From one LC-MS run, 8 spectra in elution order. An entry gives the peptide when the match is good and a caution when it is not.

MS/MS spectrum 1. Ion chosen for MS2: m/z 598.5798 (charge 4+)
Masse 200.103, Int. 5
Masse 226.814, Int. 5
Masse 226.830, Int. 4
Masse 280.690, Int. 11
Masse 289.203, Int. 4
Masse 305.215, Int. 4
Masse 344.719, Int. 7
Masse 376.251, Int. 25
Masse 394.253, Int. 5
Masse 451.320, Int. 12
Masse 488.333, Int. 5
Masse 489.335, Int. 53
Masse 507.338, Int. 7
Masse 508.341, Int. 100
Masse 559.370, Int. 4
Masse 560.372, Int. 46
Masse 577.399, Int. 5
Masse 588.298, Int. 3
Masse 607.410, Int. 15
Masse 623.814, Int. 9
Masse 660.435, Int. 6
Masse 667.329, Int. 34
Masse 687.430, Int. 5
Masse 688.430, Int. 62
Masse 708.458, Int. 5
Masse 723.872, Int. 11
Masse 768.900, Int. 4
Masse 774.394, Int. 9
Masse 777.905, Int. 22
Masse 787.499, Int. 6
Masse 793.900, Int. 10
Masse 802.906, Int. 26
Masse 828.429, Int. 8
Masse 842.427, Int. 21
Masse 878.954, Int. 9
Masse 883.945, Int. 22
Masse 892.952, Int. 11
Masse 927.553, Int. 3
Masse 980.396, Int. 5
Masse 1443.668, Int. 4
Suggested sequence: [TMTpro]-AIAQVGTISANSDETVGK[TMTpro] with a sodium ion in place of a proton (+21.982 Da); the site is not settled [90%]
Measured neutral mass: 2390.290 Da
Matched peaks: int(AQ) = 200.103 | intact tag = 305.215 | b1 = 376.251 | y1 = 451.320 | b2 = 489.335 | y2 = 508.341 | b3 = 560.372 | y8++ = 588.298 | y3 = 607.410 | y9++ = 623.814 | a4 = 660.435 | y10++ = 667.329 | b4 = 688.430 | y4 = 708.458 | y11++ = 723.872 | y12++ = 774.394 | b5 = 787.499 | y13-H2O++ = 793.900 | y13++ = 802.906 | b7-H2O = 927.553

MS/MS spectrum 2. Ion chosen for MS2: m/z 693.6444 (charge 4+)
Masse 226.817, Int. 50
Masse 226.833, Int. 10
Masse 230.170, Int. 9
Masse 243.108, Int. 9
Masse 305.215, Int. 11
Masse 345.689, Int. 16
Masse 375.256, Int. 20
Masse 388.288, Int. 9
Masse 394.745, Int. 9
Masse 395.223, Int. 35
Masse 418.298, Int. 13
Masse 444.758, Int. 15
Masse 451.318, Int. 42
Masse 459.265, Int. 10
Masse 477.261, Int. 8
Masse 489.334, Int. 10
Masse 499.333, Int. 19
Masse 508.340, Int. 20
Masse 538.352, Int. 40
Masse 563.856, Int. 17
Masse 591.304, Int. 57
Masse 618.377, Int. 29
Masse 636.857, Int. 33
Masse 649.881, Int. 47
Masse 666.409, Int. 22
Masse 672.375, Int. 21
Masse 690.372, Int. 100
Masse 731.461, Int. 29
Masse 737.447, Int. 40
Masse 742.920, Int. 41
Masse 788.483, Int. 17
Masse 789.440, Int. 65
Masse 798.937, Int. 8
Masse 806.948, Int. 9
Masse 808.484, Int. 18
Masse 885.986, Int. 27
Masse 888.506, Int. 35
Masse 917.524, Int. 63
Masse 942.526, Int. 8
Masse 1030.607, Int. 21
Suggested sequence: [TMTpro]-GN[Deamidated]NVVVLGTQWGDEGK[TMTpro]GK[TMTpro] [90%]; else [TMTpro]-GNN[Deamidated]VVVLGTQWGDEGK[TMTpro]GK[TMTpro] [5%]
The doubt is over which residue is modified.
Measured neutral mass: 2770.548 Da
Matched peaks for the first candidate: intact tag = 305.215 | y1 = 451.318 | b2 = 477.261 | y4++ = 499.333 | y2 = 508.340 | y5++ = 563.856 | b3 = 591.304 | y7++ = 649.881 | b4 = 690.372 | y8++ = 742.920 | b5 = 789.440 | y9++ = 806.948 | y11++ = 885.986 | b6 = 888.506 | y12++ = 942.526

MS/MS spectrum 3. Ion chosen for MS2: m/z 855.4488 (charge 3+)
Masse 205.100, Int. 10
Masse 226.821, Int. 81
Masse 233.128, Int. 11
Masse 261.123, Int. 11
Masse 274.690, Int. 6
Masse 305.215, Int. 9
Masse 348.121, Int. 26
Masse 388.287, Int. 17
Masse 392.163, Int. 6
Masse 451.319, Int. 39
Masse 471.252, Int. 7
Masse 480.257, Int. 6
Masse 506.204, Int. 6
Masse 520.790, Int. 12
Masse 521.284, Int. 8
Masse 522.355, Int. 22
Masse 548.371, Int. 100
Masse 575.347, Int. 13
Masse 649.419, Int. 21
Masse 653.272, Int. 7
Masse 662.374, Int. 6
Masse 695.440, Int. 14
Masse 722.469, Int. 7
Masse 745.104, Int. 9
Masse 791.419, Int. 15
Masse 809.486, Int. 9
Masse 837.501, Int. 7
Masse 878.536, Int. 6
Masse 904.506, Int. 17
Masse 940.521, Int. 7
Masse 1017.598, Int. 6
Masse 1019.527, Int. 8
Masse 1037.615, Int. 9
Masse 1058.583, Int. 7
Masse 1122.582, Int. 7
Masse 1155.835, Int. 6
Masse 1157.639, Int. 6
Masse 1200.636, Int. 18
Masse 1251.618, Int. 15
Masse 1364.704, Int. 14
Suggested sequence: TMDIGGDK[TMTpro]ELPYMNFPK[TMTpro] [99%]
Measured neutral mass: 2563.325 Da
Matched peaks: a2 = 205.100 | int(PY-CO) = 233.128 | int(PY) = 261.123 | y2++ = 274.690 | intact tag = 305.215 | b3 = 348.121 | int(PYM) = 392.163 | y1 = 451.319 | int(PYMN) = 506.204 | y2 = 548.371 | int(PYMNF) = 653.272 | int(GGDK[TMTpro]) = 662.374 | y3 = 695.440 | y4 = 809.486 | y5 = 940.521 | b8 = 1122.582 | y7 = 1200.636 | b9 = 1251.618 | b10 = 1364.704

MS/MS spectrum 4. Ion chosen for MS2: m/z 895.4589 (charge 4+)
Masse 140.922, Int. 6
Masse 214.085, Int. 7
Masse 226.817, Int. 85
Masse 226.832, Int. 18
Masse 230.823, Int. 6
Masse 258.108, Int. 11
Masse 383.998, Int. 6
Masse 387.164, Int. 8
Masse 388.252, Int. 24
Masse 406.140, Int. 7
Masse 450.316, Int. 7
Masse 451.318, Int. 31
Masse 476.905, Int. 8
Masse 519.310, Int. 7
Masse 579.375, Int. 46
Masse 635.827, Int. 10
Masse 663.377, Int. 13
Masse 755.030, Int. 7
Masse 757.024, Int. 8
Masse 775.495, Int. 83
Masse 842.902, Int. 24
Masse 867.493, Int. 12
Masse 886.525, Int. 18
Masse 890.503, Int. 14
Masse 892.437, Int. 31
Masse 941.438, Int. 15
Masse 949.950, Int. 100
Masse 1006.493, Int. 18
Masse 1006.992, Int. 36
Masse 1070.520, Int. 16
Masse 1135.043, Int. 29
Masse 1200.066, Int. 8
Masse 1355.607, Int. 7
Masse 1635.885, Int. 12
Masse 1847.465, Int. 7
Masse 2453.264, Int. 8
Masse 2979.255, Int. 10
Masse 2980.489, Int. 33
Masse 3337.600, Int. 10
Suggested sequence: [TMTpro]-MNIINGGEHADNNVDIQEFM[Oxidation]IQPVGAK[TMTpro] [90%]
Measured neutral mass: 3577.806 Da | Termini: one end was not made by the enzyme
Matched peaks: int(QE) = 258.108 | y5++ = 388.252 | y1 = 451.318 | y3 = 579.375 | b9++ = 635.827 | b3 = 663.377 | y5 = 775.495 | b13++ = 842.902 | y6-NH3 = 886.525 | b5 = 890.503 | b14++ = 892.437 | b15-NH3++ = 941.438 | b15++ = 949.950 | b16++ = 1006.493 | b16++ iso1 = 1006.992 | b17++ = 1070.520 | b18++ = 1135.043 | b19-NH3++ = 1200.066

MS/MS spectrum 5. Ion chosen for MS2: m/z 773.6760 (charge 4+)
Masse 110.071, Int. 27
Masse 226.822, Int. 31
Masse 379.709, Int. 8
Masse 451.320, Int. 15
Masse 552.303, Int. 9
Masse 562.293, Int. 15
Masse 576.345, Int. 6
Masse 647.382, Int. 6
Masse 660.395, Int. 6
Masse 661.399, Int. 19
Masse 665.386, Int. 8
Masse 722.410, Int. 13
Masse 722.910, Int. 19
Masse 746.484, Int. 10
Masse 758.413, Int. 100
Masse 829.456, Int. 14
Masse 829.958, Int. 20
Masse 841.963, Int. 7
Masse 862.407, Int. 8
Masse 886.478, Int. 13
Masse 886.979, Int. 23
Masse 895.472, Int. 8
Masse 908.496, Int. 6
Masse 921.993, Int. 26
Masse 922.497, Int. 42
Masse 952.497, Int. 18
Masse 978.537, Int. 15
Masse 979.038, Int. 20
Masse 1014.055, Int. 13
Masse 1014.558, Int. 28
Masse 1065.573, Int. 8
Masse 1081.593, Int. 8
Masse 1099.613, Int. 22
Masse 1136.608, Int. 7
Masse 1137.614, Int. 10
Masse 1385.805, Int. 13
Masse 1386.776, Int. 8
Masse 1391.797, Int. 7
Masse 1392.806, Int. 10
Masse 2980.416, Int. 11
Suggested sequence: [TMTpro]-IGEIRDDILNVN[Deamidated]GGAIALGHPVGATGTR [85%]
Measured neutral mass: 3090.675 Da
Matched peaks: imm. H = 110.071 | y8++ = 379.709 | b7++ = 552.303 | y6 = 562.293 | b9++ = 665.386 | b10++ = 722.410 | b10++ iso1 = 722.910 | y8 = 758.413 | b12++ = 829.456 | b12++ iso1 = 829.958 | b14++ = 886.478 | b14++ iso1 = 886.979 | y9 = 895.472 | b15++ = 921.993 | b15++ iso1 = 922.497 | y10 = 952.497 | b16++ = 978.537 | b16++ iso1 = 979.038 | b17++ = 1014.055 | b17++ iso1 = 1014.558 | y11 = 1065.573 | y12 = 1136.608 | y12 iso1 = 1137.614

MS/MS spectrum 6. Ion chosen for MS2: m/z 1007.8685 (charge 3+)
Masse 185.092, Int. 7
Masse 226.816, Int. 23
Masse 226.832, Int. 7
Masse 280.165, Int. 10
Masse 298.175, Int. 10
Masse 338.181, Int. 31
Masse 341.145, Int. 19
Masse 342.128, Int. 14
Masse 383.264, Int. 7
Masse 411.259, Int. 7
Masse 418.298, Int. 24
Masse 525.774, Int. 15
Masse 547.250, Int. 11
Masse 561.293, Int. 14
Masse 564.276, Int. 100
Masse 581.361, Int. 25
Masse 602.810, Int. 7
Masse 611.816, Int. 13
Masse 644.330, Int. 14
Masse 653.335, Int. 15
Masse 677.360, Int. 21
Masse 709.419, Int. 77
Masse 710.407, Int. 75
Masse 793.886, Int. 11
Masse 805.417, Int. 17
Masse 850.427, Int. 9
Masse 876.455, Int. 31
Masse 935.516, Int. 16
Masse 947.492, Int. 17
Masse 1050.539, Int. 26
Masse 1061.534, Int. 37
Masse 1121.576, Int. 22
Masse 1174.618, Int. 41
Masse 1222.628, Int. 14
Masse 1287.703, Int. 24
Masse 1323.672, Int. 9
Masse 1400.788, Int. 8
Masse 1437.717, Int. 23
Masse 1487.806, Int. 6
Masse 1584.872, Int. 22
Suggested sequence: [TMTpro]-LYQPQ[Deamidated]DATTNPSLILNAAQIPEYR [65%]; else [TMTpro]-LYQ[Deamidated]PQDATTNPSLILNAAQIPEYR [30%]
The doubt is over which residue is modified.
Measured neutral mass: 3020.584 Da
Matched peaks for the first candidate: int(PS) = 185.092 | int(PSL-H2O) = 280.165 | int(PSL) = 298.175 | y2 = 338.181 | int(PQ[Deamidated]D) = 342.128 | int(PSLI) = 411.259 | b1 = 418.298 | y4-NH3 = 547.250 | y4 = 564.276 | b2 = 581.361 | y5 = 677.360 | b3 = 709.419 | y6 = 805.417 | y7 = 876.455 | b5 = 935.516 | y8 = 947.492 | b6 = 1050.539 | y9 = 1061.534 | b7 = 1121.576 | y10 = 1174.618 | b8 = 1222.628 | y11 = 1287.703 | b9 = 1323.672 | y12 = 1400.788 | b10 = 1437.717 | y13 = 1487.806 | y14 = 1584.872

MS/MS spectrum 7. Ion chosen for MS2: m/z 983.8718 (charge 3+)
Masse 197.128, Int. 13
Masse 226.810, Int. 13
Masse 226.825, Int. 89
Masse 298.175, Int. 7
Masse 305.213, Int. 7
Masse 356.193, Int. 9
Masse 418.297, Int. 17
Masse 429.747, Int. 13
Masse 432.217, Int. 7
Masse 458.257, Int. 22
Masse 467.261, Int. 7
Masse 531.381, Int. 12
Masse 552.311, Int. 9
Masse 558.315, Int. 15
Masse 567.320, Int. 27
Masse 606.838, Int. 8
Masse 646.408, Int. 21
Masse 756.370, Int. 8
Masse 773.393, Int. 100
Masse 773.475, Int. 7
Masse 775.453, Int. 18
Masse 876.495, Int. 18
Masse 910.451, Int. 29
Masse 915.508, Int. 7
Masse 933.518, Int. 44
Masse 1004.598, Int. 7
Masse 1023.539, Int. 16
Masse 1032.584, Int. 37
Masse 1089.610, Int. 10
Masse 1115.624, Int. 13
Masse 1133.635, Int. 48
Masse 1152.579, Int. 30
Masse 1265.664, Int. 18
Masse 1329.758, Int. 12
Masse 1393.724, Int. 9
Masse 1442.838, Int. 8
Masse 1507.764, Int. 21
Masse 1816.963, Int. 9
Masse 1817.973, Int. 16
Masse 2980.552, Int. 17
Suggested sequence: [TMTpro]-LIDETGVTPVINQIELHPLMQ[Deamidated]QR [50%]; else [TMTpro]-LIDETGVTPVINQIELHPLMQQ[Deamidated]R [50%]
The doubt is over which residue is modified.
Measured neutral mass: 2948.594 Da
Matched peaks for the first candidate: int(PV) = 197.128 | int(VTP) = 298.175 | intact tag = 305.213 | int(INQ) = 356.193 | b1 = 418.297 | y3 = 432.217 | b2 = 531.381 | int(PVINQ) = 552.311 | b3 = 646.408 | y6-NH3 = 756.370 | y6 = 773.393 | b4 = 775.453 | b5 = 876.495 | y7 = 910.451 | b6-H2O = 915.508 | b6 = 933.518 | a7 = 1004.598 | y8 = 1023.539 | b7 = 1032.584 | b8-H2O = 1115.624 | b8 = 1133.635 | y9 = 1152.579 | y10 = 1265.664 | b10 = 1329.758 | y11 = 1393.724 | b11 = 1442.838 | y12 = 1507.764 | y15 = 1816.963 | y15 iso1 = 1817.973

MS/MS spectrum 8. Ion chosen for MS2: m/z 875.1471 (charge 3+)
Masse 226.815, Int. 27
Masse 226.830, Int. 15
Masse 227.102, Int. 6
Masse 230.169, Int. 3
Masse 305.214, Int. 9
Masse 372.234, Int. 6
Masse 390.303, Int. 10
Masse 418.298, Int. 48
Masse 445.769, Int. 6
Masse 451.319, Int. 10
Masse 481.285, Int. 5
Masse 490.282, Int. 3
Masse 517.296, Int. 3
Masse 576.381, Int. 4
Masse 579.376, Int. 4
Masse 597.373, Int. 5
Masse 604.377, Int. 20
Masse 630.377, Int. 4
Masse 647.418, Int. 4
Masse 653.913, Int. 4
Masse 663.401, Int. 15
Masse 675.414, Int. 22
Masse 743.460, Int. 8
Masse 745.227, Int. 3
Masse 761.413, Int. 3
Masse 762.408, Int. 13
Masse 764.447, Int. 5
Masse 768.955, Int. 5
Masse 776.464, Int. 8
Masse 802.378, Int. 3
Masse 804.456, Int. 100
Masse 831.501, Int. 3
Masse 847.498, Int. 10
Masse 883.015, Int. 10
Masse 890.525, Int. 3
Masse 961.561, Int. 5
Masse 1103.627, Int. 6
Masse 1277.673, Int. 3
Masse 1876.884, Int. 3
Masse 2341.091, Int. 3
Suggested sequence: [TMTpro]-DPIIFAM[Oxidation]ANPEPEITPDK[TMTpro] at M+1 [75%]; else [TMTpro]-DPIIFAMANP[Oxidation]EPEITPDK[TMTpro] at M+1 [10%]
The doubt is over which residue is modified.
Measured neutral mass: 2622.419 Da (M+1 peak)
Matched peaks for the first candidate: intact tag = 305.214 | y1 = 451.319 | b2 = 517.296 | b3 = 630.377 | y3 = 663.401 | b4 = 743.460 | y4 = 764.447 | b5 = 890.525 | b6 = 961.561 | y7 = 1103.627

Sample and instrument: The peptides come from proteins digested with trypsin. Instrument = Orbitrap Fusion Lumos.